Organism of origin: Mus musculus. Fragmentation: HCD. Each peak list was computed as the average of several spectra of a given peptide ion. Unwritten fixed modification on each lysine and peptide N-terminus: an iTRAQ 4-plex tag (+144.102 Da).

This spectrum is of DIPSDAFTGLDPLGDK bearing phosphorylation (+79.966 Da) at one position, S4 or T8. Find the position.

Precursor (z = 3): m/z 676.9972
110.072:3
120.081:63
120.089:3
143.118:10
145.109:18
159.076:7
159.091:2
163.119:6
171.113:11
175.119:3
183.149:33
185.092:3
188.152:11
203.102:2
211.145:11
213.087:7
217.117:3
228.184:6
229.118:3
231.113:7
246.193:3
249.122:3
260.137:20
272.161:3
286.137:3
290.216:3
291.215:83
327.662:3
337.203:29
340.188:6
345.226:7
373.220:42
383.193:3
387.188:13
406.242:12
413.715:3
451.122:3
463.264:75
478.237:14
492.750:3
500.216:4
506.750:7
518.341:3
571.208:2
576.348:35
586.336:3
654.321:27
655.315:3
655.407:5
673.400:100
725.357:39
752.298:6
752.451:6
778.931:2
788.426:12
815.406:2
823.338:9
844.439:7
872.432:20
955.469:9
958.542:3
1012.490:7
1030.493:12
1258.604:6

DIPS(ph)DAFTGLDPLGDK, modified at S4. There is a fit between b5 at 752.298 and b6 at 823.338 and S4, and none between b5 at 752.298 and b6 at 823.338 and T8.

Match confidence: high
Fragment annotation: 291.22 is y1 +K; 406.24 is y2 +D; 463.26 is y3 +G; 576.35 is y4 +L; 673.40 is y5 +P; 337.20 is y5(2+); 788.43 is y6 +D; 958.54 is y8 +GL; 260.14 is b1 +D; 373.22 is b2 +I; 752.30 is b5 +PS(ph)D; 823.34 is b6 +A; 654.32 is b5-H3PO4; 725.36 is b6-H3PO4; 872.43 is b7-H3PO4; 1030.49 is b9-H3PO4; 1258.60 is b11-H3PO4; 345.23 is a2; 143.12 is internal GL-CO; 159.08 is internal TG; 171.11 is internal GL; 183.15 is internal IP-CO; 185.09 is internal DP-CO; 211.15 is internal IP; 213.09 is internal DP; 229.12 is internal LD; 231.11 is internal FT-H2O; 249.12 is internal FT; 272.16 is internal TGL; 286.14 is internal GLD; 383.19 is internal GLDP; 387.19 is internal TGLD; 451.12 is internal PS(ph)DA; 120.08 is immonium F; 145.11 is tag ion; 655.32 is b5-H3PO4+i